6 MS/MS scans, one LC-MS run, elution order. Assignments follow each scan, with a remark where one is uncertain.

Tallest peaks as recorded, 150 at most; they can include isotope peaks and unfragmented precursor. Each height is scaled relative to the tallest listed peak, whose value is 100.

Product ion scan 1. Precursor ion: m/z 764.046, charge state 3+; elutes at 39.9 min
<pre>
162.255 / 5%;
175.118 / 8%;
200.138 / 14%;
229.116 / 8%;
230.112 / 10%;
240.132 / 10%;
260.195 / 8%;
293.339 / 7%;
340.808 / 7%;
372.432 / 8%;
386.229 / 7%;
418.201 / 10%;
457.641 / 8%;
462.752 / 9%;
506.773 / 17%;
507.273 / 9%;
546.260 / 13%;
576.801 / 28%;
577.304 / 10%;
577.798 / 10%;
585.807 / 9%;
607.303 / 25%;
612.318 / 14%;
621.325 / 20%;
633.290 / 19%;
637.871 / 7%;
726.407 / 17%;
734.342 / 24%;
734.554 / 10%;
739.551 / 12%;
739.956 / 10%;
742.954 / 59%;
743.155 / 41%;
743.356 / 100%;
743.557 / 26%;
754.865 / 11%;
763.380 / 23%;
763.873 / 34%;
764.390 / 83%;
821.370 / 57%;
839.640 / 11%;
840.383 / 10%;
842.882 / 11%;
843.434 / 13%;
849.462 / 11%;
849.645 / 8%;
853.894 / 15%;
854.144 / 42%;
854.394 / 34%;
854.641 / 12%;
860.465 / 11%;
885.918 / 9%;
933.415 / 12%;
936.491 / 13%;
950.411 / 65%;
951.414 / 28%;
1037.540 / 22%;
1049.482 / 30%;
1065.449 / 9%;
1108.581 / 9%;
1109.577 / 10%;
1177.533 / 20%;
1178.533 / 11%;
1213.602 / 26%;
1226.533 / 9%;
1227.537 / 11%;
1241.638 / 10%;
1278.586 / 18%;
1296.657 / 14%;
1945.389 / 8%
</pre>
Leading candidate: [Carbamidomethyl]-KAEGVALTNATGAVESTSQAGDR
Assignment confidence: low
Could also be: KAE[Carbamidomethyl]GVALTNATGAVESTSQAGDR (very low); K[Carbamidomethyl]AEGVALTNATGAVESTSQAGDR (very low)
The peaks do not settle the modification site.
Precursor neutral mass: 2289.116 Da
Peak annotations for the leading candidate:
175.118 → y1
230.112 → int ATG
240.132 → b2-NH3
418.201 → y4
506.773 → b10++
507.273 → b10++ M+1
546.260 → y5
576.801 → b12-H2O++
577.304 → b12-H2O++ M+1
585.807 → b12++
612.318 → b13-H2O++
621.325 → b13++
633.290 → y6
726.407 → b7
734.342 → y7
821.370 → y8
950.411 → y9
951.414 → y9 M+1
1049.482 → y10
1177.533 → y12
1178.533 → y12 M+1
1241.638 → b13
1278.586 → y13

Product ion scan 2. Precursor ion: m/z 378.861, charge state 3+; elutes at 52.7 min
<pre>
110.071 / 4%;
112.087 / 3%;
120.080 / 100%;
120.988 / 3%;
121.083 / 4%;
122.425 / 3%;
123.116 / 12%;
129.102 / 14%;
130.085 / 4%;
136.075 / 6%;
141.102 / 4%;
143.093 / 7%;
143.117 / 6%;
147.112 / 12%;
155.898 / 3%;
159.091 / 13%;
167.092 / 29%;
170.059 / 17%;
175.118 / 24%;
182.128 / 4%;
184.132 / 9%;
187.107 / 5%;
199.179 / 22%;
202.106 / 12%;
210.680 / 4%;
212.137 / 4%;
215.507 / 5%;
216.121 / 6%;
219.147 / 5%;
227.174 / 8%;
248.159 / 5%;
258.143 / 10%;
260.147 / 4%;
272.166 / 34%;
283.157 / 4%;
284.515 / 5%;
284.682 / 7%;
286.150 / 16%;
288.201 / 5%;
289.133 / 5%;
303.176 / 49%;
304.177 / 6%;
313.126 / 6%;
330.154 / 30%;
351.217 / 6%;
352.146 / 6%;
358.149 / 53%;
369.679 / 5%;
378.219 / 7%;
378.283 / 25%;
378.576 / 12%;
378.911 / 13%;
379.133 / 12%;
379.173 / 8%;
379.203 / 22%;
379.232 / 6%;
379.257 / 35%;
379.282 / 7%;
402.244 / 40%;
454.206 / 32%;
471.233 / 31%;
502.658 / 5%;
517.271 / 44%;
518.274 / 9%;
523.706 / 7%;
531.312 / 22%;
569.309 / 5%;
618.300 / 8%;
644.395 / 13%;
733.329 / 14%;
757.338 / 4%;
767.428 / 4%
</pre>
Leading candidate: [Carbamidomethyl]-HYLFDVQR
Assignment confidence: low
Could also be: H[Carbamidomethyl]YLFDVQR (very low)
The peaks do not settle the modification site.
Precursor neutral mass: 1133.561 Da
Peak annotations for the leading candidate:
110.071 → H immonium
112.087 → R-NH3 immonium
120.080 → F immonium
121.083 → F immonium M+1
136.075 → Y immonium
167.092 → a1
175.118 → y1
286.150 → y2-NH3
303.176 → y2
304.177 → y2 M+1
330.154 → a2
358.149 → b2
402.244 → y3
471.233 → b3
517.271 → y4
518.274 → y4 M+1
618.300 → b4
733.329 → b5

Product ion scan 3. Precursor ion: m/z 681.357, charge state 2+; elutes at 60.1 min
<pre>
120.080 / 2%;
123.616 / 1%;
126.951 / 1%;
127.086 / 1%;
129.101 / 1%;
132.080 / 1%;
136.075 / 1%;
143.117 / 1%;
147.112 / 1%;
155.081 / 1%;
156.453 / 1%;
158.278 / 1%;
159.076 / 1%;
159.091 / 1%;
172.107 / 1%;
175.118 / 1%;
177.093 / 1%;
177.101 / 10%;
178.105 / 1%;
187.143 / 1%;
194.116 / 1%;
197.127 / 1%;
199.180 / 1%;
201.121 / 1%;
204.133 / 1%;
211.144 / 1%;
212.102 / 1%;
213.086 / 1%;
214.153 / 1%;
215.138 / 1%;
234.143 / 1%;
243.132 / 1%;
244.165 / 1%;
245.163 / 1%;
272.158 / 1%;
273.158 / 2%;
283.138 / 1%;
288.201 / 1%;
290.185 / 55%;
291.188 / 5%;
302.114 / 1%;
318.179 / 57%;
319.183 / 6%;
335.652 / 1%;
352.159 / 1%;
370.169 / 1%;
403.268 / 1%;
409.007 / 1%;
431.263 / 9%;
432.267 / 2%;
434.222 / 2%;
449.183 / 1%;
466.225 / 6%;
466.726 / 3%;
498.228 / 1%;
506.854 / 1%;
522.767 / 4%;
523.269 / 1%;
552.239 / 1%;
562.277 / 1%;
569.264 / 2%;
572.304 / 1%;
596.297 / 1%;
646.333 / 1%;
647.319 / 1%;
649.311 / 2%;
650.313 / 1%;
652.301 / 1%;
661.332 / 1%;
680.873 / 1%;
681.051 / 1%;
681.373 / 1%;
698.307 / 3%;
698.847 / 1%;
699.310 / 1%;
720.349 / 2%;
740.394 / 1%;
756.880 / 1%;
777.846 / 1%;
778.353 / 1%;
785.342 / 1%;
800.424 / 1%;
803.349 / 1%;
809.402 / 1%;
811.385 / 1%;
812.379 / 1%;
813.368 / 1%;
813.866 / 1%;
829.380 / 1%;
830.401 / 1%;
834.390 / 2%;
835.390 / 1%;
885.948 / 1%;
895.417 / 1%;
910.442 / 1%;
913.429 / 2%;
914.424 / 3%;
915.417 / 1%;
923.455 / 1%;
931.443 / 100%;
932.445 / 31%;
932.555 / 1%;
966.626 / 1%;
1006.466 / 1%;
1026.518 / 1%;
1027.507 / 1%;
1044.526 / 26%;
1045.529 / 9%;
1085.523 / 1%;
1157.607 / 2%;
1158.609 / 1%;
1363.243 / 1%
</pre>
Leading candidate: [Carbamidomethyl]-FLIPNASQAESK
Assignment confidence: fairly high
Explained intensity: 89%
Precursor neutral mass: 1360.699 Da
Peak annotations:
120.080 → F immonium
129.101 → y1-H2O
147.112 → y1
159.076 → int AS
177.101 → a1
178.105 → a1 M+1
211.144 → int IP
212.102 → int PN
234.143 → y2
283.138 → int PNA
290.185 → a2
291.188 → a2 M+1
318.179 → b2
319.183 → b2 M+1
370.169 → int PNAS
403.268 → a3
431.263 → b3
432.267 → b3 M+1
434.222 → y4
466.225 → y9++
466.726 → y9++ M+1
498.228 → int PNASQ
522.767 → y10++
523.269 → y10++ M+1
562.277 → y5
569.264 → int PNASQA
649.311 → y6
650.313 → y6 M+1
720.349 → y7
800.424 → b7
834.390 → y8
835.390 → y8 M+1
913.429 → y9-H2O
914.424 → y9-NH3
931.443 → y9
932.445 → y9 M+1
1026.518 → y10-H2O
1027.507 → y10-NH3
1044.526 → y10
1045.529 → y10 M+1
1157.607 → y11
1158.609 → y11 M+1

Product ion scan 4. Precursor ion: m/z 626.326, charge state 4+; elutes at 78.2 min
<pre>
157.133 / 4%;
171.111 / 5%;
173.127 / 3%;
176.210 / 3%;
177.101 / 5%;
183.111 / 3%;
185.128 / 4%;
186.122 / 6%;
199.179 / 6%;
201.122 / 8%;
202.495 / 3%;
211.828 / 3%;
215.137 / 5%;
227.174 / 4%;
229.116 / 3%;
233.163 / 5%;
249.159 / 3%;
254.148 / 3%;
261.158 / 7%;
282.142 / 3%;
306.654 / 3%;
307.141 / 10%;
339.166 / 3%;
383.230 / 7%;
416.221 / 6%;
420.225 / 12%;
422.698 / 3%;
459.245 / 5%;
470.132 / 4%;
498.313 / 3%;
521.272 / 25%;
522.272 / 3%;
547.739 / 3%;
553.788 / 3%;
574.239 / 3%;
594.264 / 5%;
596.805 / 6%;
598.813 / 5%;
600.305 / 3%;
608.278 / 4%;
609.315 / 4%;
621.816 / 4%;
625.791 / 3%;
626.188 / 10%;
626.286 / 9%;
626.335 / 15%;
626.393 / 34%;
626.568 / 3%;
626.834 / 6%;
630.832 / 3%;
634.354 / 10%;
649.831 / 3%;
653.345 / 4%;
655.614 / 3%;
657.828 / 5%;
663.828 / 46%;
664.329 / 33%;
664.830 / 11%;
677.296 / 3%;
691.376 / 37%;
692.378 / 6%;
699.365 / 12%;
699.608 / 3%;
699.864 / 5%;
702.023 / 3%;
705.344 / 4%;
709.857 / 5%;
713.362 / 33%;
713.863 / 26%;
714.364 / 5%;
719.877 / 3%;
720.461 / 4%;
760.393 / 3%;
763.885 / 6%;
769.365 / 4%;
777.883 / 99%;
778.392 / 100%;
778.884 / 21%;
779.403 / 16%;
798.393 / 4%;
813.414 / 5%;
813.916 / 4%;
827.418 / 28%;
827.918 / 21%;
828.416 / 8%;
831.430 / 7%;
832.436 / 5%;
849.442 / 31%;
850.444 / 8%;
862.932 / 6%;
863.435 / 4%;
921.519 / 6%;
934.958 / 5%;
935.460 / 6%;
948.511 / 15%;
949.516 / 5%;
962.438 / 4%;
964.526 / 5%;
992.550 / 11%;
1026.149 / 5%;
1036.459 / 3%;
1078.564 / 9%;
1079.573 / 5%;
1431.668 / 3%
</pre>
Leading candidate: [Carbamidomethyl]-KAYWQVHLDQVEVASGLTLC[Carbamidomethyl]K
Assignment confidence: low
Could also be: KAYWQVH[Carbamidomethyl]LDQVEVASGLTLC[Carbamidomethyl]K (very low); K[Carbamidomethyl]AYWQVHLDQVEVASGLTLC[Carbamidomethyl]K (very low)
The peaks do not settle the modification site.
Precursor neutral mass: 2501.275 Da
Peak annotations for the leading candidate:
171.111 → int VA
186.122 → b1
201.122 → int LD-CO
215.137 → int LT
229.116 → int LD
307.141 → y2
416.221 → y8-H2O++
420.225 → b3
521.272 → y4
522.272 → y4 M+1
621.816 → prec-H2O++++
634.354 → y5
663.828 → b10++
664.329 → b10++ M+1
664.830 → b10++ M+2
691.376 → y6
692.378 → y6 M+1
713.362 → b11++
713.863 → b11++ M+1
714.364 → b11++ M+2
760.393 → y7-H2O
769.365 → b12-NH3++
777.883 → b12++
827.418 → b13++
827.918 → b13++ M+1
828.416 → b13++ M+2
831.430 → y8-H2O
832.436 → y8-H2O M+1
849.442 → y8
850.444 → y8 M+1
862.932 → b14++
863.435 → b14++ M+1
934.958 → b16++
935.460 → b16++ M+1
948.511 → y9
949.516 → y9 M+1

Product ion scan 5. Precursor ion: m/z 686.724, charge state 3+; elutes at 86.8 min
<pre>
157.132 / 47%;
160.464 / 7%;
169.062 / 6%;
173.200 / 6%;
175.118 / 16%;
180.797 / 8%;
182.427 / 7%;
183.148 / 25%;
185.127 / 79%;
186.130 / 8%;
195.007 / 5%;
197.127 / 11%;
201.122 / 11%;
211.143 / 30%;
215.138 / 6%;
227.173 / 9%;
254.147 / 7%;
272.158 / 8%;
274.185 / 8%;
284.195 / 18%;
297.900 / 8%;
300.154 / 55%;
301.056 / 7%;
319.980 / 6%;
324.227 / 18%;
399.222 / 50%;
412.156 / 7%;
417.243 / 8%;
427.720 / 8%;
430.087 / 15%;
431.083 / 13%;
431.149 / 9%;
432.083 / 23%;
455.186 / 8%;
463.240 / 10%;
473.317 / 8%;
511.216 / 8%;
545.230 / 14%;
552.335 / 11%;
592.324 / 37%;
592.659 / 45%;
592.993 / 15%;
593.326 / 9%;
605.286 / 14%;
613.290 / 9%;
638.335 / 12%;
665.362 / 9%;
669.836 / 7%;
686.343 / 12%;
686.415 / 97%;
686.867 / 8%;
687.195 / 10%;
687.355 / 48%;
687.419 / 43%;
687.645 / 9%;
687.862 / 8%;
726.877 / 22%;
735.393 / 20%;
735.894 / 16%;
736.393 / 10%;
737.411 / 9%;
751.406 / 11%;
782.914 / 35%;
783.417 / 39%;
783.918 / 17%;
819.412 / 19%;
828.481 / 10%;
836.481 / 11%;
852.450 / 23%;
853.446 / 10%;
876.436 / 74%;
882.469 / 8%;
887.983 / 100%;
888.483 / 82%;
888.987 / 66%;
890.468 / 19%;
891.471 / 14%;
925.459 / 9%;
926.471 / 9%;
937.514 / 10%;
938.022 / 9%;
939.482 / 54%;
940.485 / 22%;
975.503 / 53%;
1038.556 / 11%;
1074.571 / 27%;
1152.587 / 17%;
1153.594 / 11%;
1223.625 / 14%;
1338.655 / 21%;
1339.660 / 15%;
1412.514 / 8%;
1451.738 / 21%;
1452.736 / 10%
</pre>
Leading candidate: AIVPILLDANVSTYDK[Carbamidomethyl]IR
Assignment confidence: medium
Precursor neutral mass: 2057.150 Da
Peak annotations:
157.132 → a2
175.118 → y1
185.127 → b2
186.130 → b2 M+1
284.195 → b3
300.154 → int LDA
324.227 → int PIL
473.317 → y3
552.335 → int PILLD
592.324 → y15+++
592.659 → y15+++ M+1
592.993 → y15+++ M+2
593.326 → y15+++ M+3
669.836 → y11++
751.406 → y5
782.914 → y13++
783.417 → y13++ M+1
783.918 → y13++ M+2
852.450 → y6
853.446 → y6 M+1
887.983 → y15++
888.483 → y15++ M+1
888.987 → y15++ M+2
937.514 → y16++
938.022 → y16++ M+1
939.482 → y7
940.485 → y7 M+1
1038.556 → y8
1152.587 → y9
1153.594 → y9 M+1
1223.625 → y10
1338.655 → y11
1339.660 → y11 M+1
1451.738 → y12
1452.736 → y12 M+1

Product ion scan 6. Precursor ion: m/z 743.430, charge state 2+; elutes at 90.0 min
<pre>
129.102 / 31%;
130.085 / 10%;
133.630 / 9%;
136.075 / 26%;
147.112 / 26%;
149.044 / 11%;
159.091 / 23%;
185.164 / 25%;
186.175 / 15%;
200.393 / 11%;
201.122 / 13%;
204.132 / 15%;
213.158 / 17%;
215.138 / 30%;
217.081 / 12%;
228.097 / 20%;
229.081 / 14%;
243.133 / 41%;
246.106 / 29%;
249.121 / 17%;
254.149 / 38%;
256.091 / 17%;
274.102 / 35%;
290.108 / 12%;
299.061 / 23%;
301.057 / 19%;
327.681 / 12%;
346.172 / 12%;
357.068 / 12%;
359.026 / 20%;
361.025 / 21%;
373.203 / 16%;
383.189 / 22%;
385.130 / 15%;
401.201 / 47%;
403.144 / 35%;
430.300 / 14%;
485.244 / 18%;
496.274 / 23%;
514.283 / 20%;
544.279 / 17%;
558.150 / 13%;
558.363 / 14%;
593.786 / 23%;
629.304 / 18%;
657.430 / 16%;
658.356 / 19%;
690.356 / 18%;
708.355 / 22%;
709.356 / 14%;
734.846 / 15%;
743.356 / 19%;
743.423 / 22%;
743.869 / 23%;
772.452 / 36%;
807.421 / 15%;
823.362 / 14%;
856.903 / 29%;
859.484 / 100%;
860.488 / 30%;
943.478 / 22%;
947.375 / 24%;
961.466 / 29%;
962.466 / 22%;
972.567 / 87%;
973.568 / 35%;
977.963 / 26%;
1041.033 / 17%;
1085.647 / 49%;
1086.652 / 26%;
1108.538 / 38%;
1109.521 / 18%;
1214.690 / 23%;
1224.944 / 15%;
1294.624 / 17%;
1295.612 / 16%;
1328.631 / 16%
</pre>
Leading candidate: unassigned
Precursor neutral mass: 1484.845 Da

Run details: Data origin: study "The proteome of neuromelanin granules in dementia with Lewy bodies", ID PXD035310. Sample from Homo sapiens. Exploratory study of the proteome of neuromelanin granules and the surrounding substantia nigra tissue, isolated by laser microdissection from post-mortem brains of dementia with Lewy bodies cases and healthy controls. Global label-free data-dependent proteomics was validated by targeted parallel reaction monitoring. Protease for the digest: trypsin. Fragmentation by HCD; spectra measured on Orbitrap Fusion Lumos.